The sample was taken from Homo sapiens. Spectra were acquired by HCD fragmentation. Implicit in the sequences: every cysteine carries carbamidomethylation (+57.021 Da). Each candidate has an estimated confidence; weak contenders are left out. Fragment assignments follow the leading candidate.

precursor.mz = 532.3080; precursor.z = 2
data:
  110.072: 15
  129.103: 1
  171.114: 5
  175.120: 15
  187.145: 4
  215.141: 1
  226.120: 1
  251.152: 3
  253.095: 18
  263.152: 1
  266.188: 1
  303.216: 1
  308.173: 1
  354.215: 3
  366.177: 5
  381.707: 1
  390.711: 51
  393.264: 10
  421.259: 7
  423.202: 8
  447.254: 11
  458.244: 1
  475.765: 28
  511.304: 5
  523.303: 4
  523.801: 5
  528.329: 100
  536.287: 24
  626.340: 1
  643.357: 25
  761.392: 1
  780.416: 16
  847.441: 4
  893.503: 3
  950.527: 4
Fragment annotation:
110.072  imm(H)
171.114  b2
175.120  y1
226.120  int(PQ)
251.152  int(LH)
253.095  int(HD)
266.188  b3-H2O
303.216  y2
308.173  int(GLH)
354.215  int(PQK)
366.177  int(LHD)
381.707  y6-H2O(2+)
390.711  y6(2+)
393.264  a4
421.259  b4
423.202  int(GLHD)
447.254  y7(2+)
475.765  y8(2+)
511.304  y4-NH3
523.303  prec-H2O(2+)
523.801  prec-H2O(2+)+i
528.329  y4
536.287  b5
643.357  y5
761.392  b7
780.416  y6
893.503  y7
950.527  y8
Suggested sequence: IGLHDPQKR
Estimated confidence: 99%
Mods: none | Formula: C46H78N16O13 | Theoretical neutral mass: 1062.5934 Da | Precursor mass error: +7.5 ppm | Explained intensity: 96% | Bonds covered: 7 of 8 | Protein match: Regenerating islet-derived protein 4 (REG4, Q9BYZ8) | Residues: 94-102 | Taxon: Homo sapiens